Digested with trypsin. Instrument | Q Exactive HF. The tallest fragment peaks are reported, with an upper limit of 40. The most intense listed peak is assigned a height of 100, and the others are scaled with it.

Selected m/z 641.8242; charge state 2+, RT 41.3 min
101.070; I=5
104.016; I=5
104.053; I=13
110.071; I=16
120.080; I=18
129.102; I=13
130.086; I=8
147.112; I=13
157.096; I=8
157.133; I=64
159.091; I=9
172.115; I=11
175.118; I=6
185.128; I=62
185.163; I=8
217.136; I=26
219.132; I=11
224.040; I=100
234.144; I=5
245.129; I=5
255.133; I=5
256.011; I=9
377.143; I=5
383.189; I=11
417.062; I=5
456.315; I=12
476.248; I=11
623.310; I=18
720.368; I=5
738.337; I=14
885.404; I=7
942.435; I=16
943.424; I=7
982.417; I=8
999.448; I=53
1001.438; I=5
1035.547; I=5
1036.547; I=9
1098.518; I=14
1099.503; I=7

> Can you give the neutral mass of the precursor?
1281.634 Da [(m/z − 1.00728) × 2].

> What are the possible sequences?
ALVGGFDFNQSK
Reliability: confident

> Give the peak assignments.
101.070 immonium Q; 120.080 immonium F; 129.102 y1-H2O; 130.086 y1-NH3; 147.112 y1; 157.096 int(VG); 157.133 a2; 185.128 b2; 234.144 y2; 377.143 int(DFN); 476.248 y4; 623.310 y5; 738.337 y6; 885.404 y7; 942.435 y8; 982.417 y9-NH3; 999.448 y9; 1098.518 y10

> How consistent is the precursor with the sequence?
The mass error is -1.2 ppm, as the calculated m/z is 641.8250.

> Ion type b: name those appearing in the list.
b2.

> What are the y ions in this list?
y1, y2, y4, y5, y6, y7, y8, y9 and y10.

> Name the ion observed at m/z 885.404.
The ion y7 gives the peak at m/z 885.404; it corresponds to the last 7 residues (FDFNQSK), charge 1+.